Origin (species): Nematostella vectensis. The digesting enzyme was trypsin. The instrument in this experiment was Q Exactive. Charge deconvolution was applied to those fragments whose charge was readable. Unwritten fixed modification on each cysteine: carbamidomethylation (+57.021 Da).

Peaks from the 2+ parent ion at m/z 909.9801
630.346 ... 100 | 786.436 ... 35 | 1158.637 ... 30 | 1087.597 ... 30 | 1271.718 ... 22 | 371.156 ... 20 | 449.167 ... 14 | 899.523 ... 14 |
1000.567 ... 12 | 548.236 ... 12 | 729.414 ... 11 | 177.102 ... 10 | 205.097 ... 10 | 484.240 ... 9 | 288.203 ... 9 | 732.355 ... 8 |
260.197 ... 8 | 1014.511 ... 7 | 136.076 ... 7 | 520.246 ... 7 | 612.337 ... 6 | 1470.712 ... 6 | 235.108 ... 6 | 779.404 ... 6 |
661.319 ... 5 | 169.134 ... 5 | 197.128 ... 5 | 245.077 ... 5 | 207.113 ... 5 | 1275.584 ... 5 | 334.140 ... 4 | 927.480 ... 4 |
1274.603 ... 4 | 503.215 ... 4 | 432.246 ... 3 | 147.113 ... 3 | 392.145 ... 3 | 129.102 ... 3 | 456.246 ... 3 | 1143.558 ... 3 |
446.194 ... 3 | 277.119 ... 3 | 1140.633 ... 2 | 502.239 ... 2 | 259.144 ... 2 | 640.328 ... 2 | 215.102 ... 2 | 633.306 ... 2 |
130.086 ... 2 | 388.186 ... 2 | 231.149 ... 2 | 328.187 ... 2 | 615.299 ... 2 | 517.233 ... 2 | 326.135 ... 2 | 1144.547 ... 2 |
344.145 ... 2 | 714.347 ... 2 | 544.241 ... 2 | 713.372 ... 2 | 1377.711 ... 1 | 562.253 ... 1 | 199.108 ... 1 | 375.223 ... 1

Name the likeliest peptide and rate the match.
GFEDVLASTLGVPTGDIK
Confidence in the match: 99%

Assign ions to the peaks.
  129.102 y1-H2O
  130.086 y1-NH3
  147.113 y1
  169.134 int. VP-CO
  177.102 a2
  197.128 int. VP
  199.108 int. PT
  205.097 b2
  215.102 int. DV
  245.077 int. ED
  260.197 y2
  277.119 int. FE
  326.135 int. EDV-H2O
  328.187 int. DVL
  334.140 b3
  344.145 int. EDV
  371.156 int. PTGD
  375.223 y3
  392.145 int. FED
  432.246 y4
  449.167 b4
  484.240 int. PTGDI
  548.236 b5
  612.337 y6-H2O
  630.346 y6
  661.319 b6
  714.347 b7-H2O
  729.414 y7
  732.355 b7
  786.436 y8
  899.523 y9
  1000.567 y10
  1087.597 y11
  1140.633 y12-H2O
  1158.637 y12
  1271.718 y13